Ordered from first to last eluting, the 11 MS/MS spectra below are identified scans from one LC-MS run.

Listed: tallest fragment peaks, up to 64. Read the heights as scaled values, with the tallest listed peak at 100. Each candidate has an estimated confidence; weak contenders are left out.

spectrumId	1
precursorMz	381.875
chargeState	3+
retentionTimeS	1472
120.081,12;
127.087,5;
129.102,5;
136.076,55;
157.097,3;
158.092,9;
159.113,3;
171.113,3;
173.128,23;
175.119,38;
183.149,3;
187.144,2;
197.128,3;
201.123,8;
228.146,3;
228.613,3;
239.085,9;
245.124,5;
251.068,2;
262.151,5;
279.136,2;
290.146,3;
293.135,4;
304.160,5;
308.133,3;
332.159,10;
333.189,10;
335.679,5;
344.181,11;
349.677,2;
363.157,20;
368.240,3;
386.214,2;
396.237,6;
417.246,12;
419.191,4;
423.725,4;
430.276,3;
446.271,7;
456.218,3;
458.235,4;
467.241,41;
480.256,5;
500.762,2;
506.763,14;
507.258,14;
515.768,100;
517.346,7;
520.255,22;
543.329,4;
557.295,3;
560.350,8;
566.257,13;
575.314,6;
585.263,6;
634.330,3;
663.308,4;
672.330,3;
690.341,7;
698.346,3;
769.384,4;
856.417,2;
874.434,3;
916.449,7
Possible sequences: {"IPSRDELASR": "99%"}
Measured neutral mass: 1142.603 Da
Fragment assignments:
175.119: y1
262.151: y2
333.189: y3
446.271: y4
575.314: y5
690.341: y6
423.725: y7++
467.241: y8++
515.768: y9++
344.181: y9+++
698.346: b6
349.677: b6++
158.092: y1-NH3
245.124: y2-NH3
672.330: y6-H2O
916.449: y8-NH3
458.235: y8-H2O++
506.763: y9-H2O++
507.258: y9-NH3++
183.149: a2
456.218: int(PSRD)
585.263: int(PSRDE)

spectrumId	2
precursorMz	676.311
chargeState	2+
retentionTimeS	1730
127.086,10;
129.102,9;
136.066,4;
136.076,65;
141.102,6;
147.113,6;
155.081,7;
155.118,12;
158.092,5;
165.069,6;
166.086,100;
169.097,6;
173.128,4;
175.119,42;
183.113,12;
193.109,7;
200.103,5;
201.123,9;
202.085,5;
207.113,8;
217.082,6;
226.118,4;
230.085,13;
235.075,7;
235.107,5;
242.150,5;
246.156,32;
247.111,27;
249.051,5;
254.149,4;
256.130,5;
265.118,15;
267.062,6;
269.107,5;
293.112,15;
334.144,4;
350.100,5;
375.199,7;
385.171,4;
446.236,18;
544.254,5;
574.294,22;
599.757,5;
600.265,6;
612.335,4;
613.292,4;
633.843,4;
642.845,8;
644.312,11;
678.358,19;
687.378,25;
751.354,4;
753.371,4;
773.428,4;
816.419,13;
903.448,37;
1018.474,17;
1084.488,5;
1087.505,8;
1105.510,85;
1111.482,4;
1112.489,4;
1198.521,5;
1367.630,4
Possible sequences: {"VM(ox)SDSELQAEAR": "99%"}
Measured neutral mass: 1350.607 Da
Fragment assignments:
175.119: y1
246.156: y2
375.199: y3
446.236: y4
574.294: y5
687.378: y6
816.419: y7
903.448: y8
1018.474: y9
1105.510: y10
247.111: b2
334.144: b3
158.092: y1-NH3
1087.505: y10-H2O
544.254: y10-H2O++
183.113: b2-CH4SO
385.171: b4-CH4SO
644.312: parent-CH4SO++
200.103: int(QA)
217.082: int(SE)
235.075: int(M(ox)S)
242.150: int(LQ)
350.100: int(M(ox)SD)

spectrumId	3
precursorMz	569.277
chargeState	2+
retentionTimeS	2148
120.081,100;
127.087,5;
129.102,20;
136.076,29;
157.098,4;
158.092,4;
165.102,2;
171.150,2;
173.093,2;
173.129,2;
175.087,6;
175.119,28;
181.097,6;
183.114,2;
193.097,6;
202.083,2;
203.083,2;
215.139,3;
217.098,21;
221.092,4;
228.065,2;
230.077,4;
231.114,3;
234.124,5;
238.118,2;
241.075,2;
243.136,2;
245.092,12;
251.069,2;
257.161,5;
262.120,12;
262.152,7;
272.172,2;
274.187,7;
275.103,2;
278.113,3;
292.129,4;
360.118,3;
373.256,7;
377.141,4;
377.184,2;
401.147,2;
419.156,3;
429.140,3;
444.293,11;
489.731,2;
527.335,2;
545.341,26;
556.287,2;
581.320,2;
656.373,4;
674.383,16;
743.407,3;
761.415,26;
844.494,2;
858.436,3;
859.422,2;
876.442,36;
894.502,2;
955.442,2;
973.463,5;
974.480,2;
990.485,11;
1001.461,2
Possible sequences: {"FNDSETAVVR": "90%"}
Measured neutral mass: 1136.539 Da
Fragment assignments:
175.119: y1
274.187: y2
373.256: y3
444.293: y4
545.341: y5
674.383: y6
761.415: y7
876.442: y8
990.485: y9
262.120: b2
158.092: y1-NH3
257.161: y2-NH3
527.335: y5-H2O
656.373: y6-H2O
743.407: y7-H2O
858.436: y8-H2O
859.422: y8-NH3
973.463: y9-NH3
245.092: b2-NH3
360.118: b3-NH3
234.124: a2
173.093: int(TA)
202.083: int(ND-CO)
230.077: int(ND)
120.081: imm F

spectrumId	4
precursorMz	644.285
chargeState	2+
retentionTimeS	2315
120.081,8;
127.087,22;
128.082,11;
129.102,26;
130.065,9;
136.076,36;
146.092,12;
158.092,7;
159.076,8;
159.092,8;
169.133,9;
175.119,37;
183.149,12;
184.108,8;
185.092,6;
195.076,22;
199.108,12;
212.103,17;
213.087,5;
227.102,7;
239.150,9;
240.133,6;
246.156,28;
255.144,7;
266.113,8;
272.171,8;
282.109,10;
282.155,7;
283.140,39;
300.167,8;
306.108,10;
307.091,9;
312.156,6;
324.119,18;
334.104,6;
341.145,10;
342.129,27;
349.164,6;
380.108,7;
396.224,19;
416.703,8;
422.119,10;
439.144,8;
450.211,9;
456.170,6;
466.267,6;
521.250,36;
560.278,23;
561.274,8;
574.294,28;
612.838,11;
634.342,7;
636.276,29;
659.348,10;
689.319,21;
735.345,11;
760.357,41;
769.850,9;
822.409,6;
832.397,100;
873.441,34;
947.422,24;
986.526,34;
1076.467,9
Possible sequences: {"NPEDPVDATACR": "90%"}
Measured neutral mass: 1286.555 Da
Fragment assignments:
175.119: y1
349.164: y3
450.211: y4
521.250: y5
636.276: y6
735.345: y7
832.397: y8
416.703: y8++
947.422: y9
1076.467: y10
212.103: b2
341.145: b3
456.170: b4
158.092: y1-NH3
195.076: b2-NH3
324.119: b3-NH3
439.144: b4-NH3
184.108: a2
312.156: int(DPV)
342.129: int(PED)

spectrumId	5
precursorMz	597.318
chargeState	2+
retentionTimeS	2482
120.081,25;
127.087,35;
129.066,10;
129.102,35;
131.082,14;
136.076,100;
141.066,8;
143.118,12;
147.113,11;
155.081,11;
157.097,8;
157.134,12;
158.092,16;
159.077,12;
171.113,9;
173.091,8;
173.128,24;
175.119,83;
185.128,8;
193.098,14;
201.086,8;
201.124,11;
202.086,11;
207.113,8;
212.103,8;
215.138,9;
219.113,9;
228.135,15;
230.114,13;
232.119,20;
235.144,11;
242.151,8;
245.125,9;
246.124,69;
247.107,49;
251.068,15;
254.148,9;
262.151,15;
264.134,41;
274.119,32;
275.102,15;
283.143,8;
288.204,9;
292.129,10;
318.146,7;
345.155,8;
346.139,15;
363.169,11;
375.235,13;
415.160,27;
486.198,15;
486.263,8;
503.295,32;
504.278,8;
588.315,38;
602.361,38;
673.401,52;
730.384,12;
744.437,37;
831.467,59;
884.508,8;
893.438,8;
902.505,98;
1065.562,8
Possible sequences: {"QYASAAVQLSR": "99%"}
Measured neutral mass: 1192.621 Da
Fragment assignments:
175.119: y1
262.151: y2
375.235: y3
503.295: y4
602.361: y5
673.401: y6
744.437: y7
831.467: y8
902.505: y9
1065.562: y10
292.129: b2
363.169: b3
158.092: y1-NH3
245.125: y2-NH3
486.263: y4-NH3
274.119: b2-H2O
275.102: b2-NH3
345.155: b3-H2O
346.139: b3-NH3
264.134: a2
588.315: parent-H2O++
131.082: int(AS-CO)
141.066: int(AS-H2O)
143.118: int(AV-CO)
159.077: int(AS)
171.113: int(AV)
173.128: int(LS-CO)
201.124: int(LS)
212.103: int(ASA-H2O)
228.135: int(VQ)
230.114: int(ASA)
242.151: int(QL)
136.076: imm Y

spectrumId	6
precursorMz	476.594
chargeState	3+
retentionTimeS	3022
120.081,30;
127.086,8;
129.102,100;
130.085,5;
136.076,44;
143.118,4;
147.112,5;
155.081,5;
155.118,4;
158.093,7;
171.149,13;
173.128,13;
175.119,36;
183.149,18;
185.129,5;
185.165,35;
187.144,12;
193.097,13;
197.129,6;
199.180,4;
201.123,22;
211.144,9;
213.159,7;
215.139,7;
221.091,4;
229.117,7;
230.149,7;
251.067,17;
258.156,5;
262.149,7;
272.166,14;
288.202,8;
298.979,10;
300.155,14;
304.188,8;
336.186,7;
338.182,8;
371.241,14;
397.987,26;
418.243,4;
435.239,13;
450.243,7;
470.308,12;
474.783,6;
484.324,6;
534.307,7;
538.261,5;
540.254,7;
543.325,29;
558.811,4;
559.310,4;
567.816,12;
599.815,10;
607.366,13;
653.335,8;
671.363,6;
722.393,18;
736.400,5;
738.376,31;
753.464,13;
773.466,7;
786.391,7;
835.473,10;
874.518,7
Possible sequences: {"TKADILDHVLM(ox)R": "90%"}
Measured neutral mass: 1426.760 Da
Fragment assignments:
175.119: y1
435.239: y3
534.307: y4
671.363: y5
336.186: y5++
786.391: y6
450.243: y7++
599.815: y10++
230.149: b2
158.093: y1-NH3
258.156: y2-CH4SO
371.241: y3-CH4SO
470.308: y4-CH4SO
607.366: y5-CH4SO
304.188: y5-CH4SO++
722.393: y6-CH4SO
835.473: y7-CH4SO
418.243: y7-CH4SO++
567.816: y10-CH4SO++

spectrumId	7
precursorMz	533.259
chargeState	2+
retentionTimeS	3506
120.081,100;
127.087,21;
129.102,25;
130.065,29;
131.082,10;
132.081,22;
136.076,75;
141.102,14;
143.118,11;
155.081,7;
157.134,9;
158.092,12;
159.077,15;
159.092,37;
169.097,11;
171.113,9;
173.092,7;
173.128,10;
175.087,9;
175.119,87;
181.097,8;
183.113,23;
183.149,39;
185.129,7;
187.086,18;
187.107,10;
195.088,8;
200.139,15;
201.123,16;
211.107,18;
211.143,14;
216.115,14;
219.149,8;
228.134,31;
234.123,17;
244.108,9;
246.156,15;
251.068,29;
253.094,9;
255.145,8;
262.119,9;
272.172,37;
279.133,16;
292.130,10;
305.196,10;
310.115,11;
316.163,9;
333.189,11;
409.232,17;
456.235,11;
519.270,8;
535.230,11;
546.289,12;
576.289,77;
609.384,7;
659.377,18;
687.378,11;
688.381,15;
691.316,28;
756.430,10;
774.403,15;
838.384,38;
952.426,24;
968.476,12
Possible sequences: {"INFDGWSAR": "99%"}
Measured neutral mass: 1064.503 Da
Fragment assignments:
175.119: y1
246.156: y2
333.189: y3
519.270: y4
576.289: y5
691.316: y6
838.384: y7
952.426: y8
228.134: b2
158.092: y1-NH3
316.163: y3-NH3
211.107: b2-NH3
200.139: a2
131.082: int(SA-CO)
159.077: int(SA)
216.115: int(GW-CO)
234.123: int(NF-CO)
244.108: int(GW)
262.119: int(NF)
120.081: imm F
159.092: imm W

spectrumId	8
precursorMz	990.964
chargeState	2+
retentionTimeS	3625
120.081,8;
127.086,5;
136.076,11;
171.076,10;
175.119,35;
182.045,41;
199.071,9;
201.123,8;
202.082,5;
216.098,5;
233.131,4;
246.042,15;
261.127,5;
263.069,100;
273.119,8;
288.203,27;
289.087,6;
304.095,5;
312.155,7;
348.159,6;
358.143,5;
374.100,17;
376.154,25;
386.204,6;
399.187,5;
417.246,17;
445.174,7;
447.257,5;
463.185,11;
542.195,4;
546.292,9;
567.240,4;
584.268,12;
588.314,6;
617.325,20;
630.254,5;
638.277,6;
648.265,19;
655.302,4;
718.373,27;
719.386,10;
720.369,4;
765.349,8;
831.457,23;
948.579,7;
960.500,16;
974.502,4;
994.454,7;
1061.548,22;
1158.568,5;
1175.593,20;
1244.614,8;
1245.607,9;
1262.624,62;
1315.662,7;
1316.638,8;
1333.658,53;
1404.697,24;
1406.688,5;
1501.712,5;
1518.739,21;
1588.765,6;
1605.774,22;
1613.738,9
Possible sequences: {"DM(ox)LSNAASNTELTAEEIR": "99%"}
Measured neutral mass: 1979.913 Da
Fragment assignments:
175.119: y1
288.203: y2
417.246: y3
546.292: y4
617.325: y5
718.373: y6
831.457: y7
960.500: y8
1061.548: y9
1175.593: y10
1262.624: y11
1333.658: y12
1404.697: y13
1518.739: y14
1605.774: y15
263.069: b2
376.154: b3
463.185: b4
648.265: b6
1158.568: y10-NH3
1244.614: y11-H2O
1245.607: y11-NH3
1316.638: y12-NH3
1501.712: y14-NH3
199.071: b2-CH4SO
312.155: b3-CH4SO
358.143: b3-H2O
399.187: b4-CH4SO
445.174: b4-H2O
584.268: b6-CH4SO
630.254: b6-H2O
655.302: b7-CH4SO
348.159: a3
201.123: int(LS)
202.082: int(SN)
216.098: int(NT)
233.131: int(M(ox)L-CO)
261.127: int(M(ox)L)
273.119: int(SNA)
386.204: int(LSNA)

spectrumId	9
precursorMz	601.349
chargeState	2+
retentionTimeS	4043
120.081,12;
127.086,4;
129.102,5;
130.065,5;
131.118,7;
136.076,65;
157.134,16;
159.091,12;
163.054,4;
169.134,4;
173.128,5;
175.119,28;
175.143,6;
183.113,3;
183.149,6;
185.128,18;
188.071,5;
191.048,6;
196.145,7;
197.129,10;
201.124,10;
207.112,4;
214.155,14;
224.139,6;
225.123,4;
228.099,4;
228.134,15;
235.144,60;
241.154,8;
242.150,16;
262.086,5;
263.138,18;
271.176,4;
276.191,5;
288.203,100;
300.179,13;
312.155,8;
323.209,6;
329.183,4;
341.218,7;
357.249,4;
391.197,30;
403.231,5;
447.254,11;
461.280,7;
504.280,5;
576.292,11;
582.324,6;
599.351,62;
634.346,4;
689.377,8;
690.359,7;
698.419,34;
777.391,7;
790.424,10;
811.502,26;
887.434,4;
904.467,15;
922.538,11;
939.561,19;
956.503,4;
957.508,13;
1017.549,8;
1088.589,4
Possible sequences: {"YVQIVPVDLR": "99%"}
Measured neutral mass: 1200.683 Da
Fragment assignments:
175.119: y1
288.203: y2
403.231: y3
599.351: y5
300.179: y5++
698.419: y6
811.502: y7
939.561: y8
263.138: b2
391.197: b3
504.280: b4
271.176: y2-NH3
582.324: y5-NH3
922.538: y8-NH3
461.280: y8-H2O++
235.144: a2
169.134: int(VP-CO)
197.129: int(VP)
214.155: int(QI-CO)
228.134: int(VQ)
242.150: int(QI)
312.155: int(PVD)
341.218: int(VQI)
136.076: imm Y

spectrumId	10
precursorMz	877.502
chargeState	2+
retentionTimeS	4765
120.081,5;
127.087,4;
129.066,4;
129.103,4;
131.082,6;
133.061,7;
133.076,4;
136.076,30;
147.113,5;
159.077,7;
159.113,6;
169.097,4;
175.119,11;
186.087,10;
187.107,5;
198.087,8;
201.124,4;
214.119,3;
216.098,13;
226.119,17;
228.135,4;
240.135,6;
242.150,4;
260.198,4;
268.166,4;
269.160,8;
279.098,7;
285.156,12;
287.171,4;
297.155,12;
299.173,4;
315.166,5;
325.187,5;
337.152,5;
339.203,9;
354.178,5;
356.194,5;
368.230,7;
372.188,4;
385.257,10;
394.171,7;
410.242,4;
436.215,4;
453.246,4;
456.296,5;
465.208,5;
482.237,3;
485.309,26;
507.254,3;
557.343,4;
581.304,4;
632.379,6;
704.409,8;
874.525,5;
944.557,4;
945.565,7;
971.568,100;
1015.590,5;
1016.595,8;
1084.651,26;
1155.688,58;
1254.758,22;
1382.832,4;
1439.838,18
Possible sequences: {"GASVGQVALPAVFTAPIR": "99%"}
Measured neutral mass: 1752.989 Da
Fragment assignments:
175.119: y1
385.257: y3
456.296: y4
557.343: y5
704.409: y6
971.568: y9
1084.651: y10
1155.688: y11
1254.758: y12
1439.838: y14
129.066: b2
216.098: b3
315.166: b4
372.188: b5
368.230: y3-NH3
198.087: b3-H2O
297.155: b4-H2O
354.178: b5-H2O
482.237: b6-H2O
581.304: b7-H2O
287.171: a4
131.082: int(AS-CO)
159.077: int(AS)
159.113: int(SV-CO)
169.097: int(PA)
186.087: int(GQ)
187.107: int(SV)
228.135: int(QV)
268.166: int(PAV)
285.156: int(VGQ)
299.173: int(QVA)
356.194: int(GQVA)
120.081: imm F

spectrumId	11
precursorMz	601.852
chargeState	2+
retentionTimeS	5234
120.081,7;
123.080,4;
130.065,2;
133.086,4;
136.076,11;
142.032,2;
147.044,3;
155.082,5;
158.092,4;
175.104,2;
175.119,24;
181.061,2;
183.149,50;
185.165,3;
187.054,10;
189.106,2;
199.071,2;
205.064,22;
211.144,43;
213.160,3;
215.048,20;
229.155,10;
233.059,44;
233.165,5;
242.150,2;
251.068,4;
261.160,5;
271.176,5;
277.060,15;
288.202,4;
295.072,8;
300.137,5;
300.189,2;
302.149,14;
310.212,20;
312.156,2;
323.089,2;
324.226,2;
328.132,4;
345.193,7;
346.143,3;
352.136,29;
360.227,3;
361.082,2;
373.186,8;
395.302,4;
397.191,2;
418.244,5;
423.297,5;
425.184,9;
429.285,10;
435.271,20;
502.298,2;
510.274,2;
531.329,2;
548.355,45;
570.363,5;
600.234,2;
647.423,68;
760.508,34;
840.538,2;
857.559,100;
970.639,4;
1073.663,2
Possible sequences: {"ECLPLVIFIR": "90%"}
Measured neutral mass: 1201.689 Da
Fragment assignments:
175.119: y1
288.202: y2
435.271: y3
548.355: y4
647.423: y5
760.508: y6
857.559: y7
429.285: y7++
970.639: y8
1073.663: y9
233.059: b2
346.143: b3
158.092: y1-NH3
271.176: y2-NH3
418.244: y3-NH3
531.329: y4-NH3
840.538: y7-NH3
215.048: b2-H2O
328.132: b3-H2O
425.184: b4-H2O
205.064: a2
183.149: int(LP-CO)
185.165: int(LV-CO)
211.144: int(LP)
213.160: int(LV)
233.165: int(IF-CO)
261.160: int(IF)
310.212: int(PLV)
324.226: int(LPL)
360.227: int(VIF)
423.297: int(LPLV)
570.363: int(PLVIF)
120.081: imm F

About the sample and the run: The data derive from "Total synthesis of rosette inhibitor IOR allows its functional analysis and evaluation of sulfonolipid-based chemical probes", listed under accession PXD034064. The digestion used trypsin.